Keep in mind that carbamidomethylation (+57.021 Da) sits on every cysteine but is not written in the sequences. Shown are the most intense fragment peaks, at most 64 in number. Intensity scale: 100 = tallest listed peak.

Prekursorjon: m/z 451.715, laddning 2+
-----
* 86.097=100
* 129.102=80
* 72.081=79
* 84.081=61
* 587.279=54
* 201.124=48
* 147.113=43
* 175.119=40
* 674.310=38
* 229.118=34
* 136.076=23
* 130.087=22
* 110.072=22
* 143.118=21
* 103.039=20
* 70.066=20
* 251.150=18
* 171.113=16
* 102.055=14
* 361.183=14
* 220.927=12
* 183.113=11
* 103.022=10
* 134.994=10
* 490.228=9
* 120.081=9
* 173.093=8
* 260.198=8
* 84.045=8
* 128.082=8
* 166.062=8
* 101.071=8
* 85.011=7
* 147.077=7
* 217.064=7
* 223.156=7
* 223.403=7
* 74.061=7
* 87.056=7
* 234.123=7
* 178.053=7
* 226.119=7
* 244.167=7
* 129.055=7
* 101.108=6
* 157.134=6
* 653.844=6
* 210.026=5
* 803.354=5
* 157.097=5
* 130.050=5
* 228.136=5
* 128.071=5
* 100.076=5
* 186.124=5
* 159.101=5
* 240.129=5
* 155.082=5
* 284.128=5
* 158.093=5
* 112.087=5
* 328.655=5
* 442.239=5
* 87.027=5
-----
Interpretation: VESPEGER
Confidence in the match: very high, 99%
Formula: C36H59N11O16
Bonds covered: 6 of 7
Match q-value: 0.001
Neutral mass: 901.415 Da
Order not shown by the fragments: G6-E7
Assigned peaks: 70.066 is Imm-P, 72.081 is Imm-V, 84.045 is Imm-E-18, 102.055 is Imm-E, 112.087 is Imm-R-17, 158.093 is y1-17, 175.119 is y1, 201.124 is a2, 229.118 is b2, 328.655 is y6-18^2+, 361.183 is y3, 490.228 is y4, 587.279 is y5, 674.310 is y6, 803.354 is y7

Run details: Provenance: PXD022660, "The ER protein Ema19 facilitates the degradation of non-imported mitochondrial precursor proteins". Species in the dataset: Chlamydomonas reinhardtii and Saccharomyces cerevisiae. Sample details: material: cell lysate; medium: full medium with 2% glucose; extract: GFP-Trap co-immunoprecipitation, on-bead tryptic digest. The proteins had been digested by trypsin. The instrument was Q Exactive HF. Charge deconvolution was applied to those fragments whose charge was readable.